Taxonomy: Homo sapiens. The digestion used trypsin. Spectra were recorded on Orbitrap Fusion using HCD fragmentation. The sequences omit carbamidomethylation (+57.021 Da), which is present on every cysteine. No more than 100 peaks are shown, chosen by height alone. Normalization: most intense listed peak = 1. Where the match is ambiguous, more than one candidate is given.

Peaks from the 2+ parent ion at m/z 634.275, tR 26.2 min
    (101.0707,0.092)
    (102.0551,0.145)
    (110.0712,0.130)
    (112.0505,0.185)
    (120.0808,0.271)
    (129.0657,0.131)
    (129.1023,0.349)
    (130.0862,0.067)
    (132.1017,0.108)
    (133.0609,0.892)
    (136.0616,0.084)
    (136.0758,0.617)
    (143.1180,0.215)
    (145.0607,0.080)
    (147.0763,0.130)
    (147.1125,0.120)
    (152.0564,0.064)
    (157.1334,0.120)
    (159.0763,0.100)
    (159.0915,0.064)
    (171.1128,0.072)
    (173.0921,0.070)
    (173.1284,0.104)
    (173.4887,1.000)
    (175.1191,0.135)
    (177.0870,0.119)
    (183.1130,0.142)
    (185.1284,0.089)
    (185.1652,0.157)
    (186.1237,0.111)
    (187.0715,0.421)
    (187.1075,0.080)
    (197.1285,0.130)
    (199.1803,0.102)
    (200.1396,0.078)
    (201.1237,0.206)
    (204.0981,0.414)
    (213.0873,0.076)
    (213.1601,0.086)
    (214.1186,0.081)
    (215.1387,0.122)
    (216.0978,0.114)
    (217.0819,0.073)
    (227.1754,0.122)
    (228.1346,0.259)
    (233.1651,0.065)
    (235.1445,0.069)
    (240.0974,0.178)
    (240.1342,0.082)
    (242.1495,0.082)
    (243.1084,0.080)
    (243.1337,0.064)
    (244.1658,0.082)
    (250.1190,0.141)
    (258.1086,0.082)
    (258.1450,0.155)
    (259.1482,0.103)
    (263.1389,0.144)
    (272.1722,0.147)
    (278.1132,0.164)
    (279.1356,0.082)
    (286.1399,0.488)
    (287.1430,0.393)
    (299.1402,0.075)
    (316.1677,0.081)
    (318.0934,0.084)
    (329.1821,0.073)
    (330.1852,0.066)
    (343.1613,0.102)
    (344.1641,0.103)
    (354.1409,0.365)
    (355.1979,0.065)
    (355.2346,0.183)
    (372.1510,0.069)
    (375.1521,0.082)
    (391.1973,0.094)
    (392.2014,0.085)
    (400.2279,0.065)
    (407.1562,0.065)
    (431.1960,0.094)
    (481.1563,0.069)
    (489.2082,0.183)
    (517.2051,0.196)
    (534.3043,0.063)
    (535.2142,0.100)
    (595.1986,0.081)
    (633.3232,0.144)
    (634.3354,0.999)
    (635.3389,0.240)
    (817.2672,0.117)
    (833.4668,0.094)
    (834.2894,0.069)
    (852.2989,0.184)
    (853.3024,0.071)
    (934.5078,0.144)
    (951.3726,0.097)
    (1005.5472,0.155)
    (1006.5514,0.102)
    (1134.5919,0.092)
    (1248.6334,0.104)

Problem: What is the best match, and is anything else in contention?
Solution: EQNYSDDVLAN - very strong, 99%

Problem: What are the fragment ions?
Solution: 133.0609 (y1); 204.0981 (y2); 258.1086 (b2); 372.1510 (b3); 535.2142 (b4); 852.2989 (b7); 951.3726 (b8); 187.0715 (y2-NH3); 240.0974 (b2-H2O); 354.1409 (b3-H2O); 517.2051 (b4-H2O); 834.2894 (b7-H2O); 102.0551 (a1); 318.0934 (int. SDD); 481.1563 (int. YSDD); 101.0707 (immonium Q); 136.0758 (immonium Y); 853.3024 (b7 M+1)

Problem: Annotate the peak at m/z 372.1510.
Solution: m/z 372.1510 is labelled b3, which refers to the first 3 residues (EQN), charge 1+.